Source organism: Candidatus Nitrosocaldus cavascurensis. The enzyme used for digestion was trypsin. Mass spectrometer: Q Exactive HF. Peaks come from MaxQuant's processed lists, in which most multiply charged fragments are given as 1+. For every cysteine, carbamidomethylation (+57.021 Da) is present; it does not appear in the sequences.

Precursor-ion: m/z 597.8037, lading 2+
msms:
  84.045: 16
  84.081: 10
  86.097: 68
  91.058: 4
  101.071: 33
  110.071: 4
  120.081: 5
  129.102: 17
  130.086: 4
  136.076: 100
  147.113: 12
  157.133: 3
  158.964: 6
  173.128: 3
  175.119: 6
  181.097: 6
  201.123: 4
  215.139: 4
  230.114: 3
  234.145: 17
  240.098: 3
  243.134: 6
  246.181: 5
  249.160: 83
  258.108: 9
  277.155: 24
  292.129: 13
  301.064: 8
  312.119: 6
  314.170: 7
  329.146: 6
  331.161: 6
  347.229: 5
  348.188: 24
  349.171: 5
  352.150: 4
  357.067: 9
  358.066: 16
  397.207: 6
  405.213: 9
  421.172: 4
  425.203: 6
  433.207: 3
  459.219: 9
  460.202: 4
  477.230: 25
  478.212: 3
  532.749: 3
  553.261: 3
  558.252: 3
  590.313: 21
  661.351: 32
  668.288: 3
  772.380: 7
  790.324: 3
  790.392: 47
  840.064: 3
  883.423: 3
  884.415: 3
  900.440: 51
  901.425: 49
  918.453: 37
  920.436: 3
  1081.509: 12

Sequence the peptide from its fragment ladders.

At charge 2+, a precursor m/z of 597.8037 gives a neutral mass of 1193.593 Da.

Reading from the C-terminal end, the y series starts at water plus a proton (19.018):
y1 147.113: +128.095 = K
y2 234.145: +87.032 = S
y3 348.188: +114.043 = N
y4 477.230: +129.042 = E
y5 590.313: +113.083 = L/I
y6 661.351: +71.038 = A
y7 790.392: +129.041 = E
y8 918.453: +128.061 = Q
y9 1081.509: +163.056 = Y
Mass difference, last y ion to MH+: 113.09 = L/I

b ladder, read from the N-terminal end, beginning with a proton (1.007):
b2 277.155: +276.148 = a gap that may be L/I + Y (this step gives no order)
b3 405.213: +128.058 = Q

The match is LYQEALENSK (calculated mass 1193.593 Da). Telling L from I takes more than these masses.

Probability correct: 99%
Explained peaks: 84.045 (immonium E-H2O), 84.081 (immonium K-NH3), 86.097 (immonium L/I), 101.071 (immonium Q), 129.102 (y_1-H2O+), 130.086 (y_1-NH3+), 136.076 (immonium Y), 147.113 (y_1+), 215.139 (internal LE-CO), 230.114 (internal QE-CO), 234.145 (y_2+), 240.098 (internal QE-H2O), 243.134 (internal LE), 249.160 (a_2+), 258.108 (internal QE), 277.155 (b_2+), 292.129 (internal YQ), 314.170 (internal EAL), 329.146 (internal QEA), 331.161 (y_3-NH3+), 348.188 (y_3+), 405.213 (b_3+), 421.172 (internal YQE), 459.219 (y_4-H2O+), 460.202 (y_4-NH3+), 477.230 (y_4+), 532.749 (y_9-NH3++), 590.313 (y_5+), 661.351 (y_6+), 772.380 (y_7-H2O+), 790.392 (y_7+), 900.440 (y_8-H2O+), 901.425 (y_8-NH3+), 918.453 (y_8+), 1081.509 (y_9+)